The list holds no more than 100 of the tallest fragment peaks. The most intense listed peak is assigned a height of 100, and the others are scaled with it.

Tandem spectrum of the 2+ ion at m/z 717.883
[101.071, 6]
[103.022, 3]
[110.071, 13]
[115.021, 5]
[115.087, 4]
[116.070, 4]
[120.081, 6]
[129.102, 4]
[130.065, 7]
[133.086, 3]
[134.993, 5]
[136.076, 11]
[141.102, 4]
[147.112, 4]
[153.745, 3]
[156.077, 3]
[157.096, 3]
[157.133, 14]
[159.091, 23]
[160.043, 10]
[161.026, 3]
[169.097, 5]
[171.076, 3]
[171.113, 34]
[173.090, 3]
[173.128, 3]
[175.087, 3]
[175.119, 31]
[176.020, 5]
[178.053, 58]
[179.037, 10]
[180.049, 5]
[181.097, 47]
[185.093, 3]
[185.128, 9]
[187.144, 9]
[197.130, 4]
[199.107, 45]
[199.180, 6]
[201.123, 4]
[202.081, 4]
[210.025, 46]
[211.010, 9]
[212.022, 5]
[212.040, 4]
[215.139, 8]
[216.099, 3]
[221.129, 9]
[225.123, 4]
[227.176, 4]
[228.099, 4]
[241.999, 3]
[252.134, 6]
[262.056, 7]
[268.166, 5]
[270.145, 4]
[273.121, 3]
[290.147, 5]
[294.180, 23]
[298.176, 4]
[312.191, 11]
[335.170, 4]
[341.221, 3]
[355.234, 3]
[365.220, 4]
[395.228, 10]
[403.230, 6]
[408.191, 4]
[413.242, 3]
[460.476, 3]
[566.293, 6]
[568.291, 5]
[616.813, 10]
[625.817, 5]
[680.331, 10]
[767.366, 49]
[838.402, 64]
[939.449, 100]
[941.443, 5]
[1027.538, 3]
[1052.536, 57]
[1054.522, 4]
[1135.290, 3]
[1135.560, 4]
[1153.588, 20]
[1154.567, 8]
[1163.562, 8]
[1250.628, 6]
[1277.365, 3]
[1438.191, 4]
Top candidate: LAPTLTASNYLDR
Estimated confidence: very strong, 99%
Molecular formula: C63H103N17O21 | Theoretical neutral mass: 1433.7514 Da | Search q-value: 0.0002 | Measured neutral mass: 1433.751 Da | Specificity: one end was not made by the enzyme
Fragment annotation: imm. Y (136.08), int(AP-CO) (141.10), a2 (157.13), int(AP) (169.10), int(PT-CO) (171.11), int(TA) (173.09), y1 (175.12), int(PT-H2O) (181.10), b2 (185.13), int(TL-CO) (187.14), int(TL-H2O) (197.13), int(PT) (199.11), int(SN) (202.08), int(TL) (215.14), int(APT-H2O) (252.13), int(APT) (270.15), y2-NH3 (273.12), y2 (290.15), int(PTL-H2O) (294.18), int(PTL) (312.19), b4-H2O (365.22), y3 (403.23), y4 (566.29), y10-H2O²⁺ (568.29), y11-H2O²⁺ (616.81), y11²⁺ (625.82), y5 (680.33), y6 (767.37), y7 (838.40), y8 (939.45), y9 (1052.54), y10-H2O (1135.56), y10 (1153.59), y11 (1250.63)

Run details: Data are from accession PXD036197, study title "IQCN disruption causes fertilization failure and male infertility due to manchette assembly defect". The sample was obtained from Mus musculus. Recorded for this sample: strain: C57BL/6J; material: testis; time: 8 weeks of age; extract: calmodulin immunoprecipitation eluate. For digestion, trypsin was used. Mass spectrometer: Q Exactive HF. Fragment peaks have been charge-reduced to 1+ wherever their charge could be determined.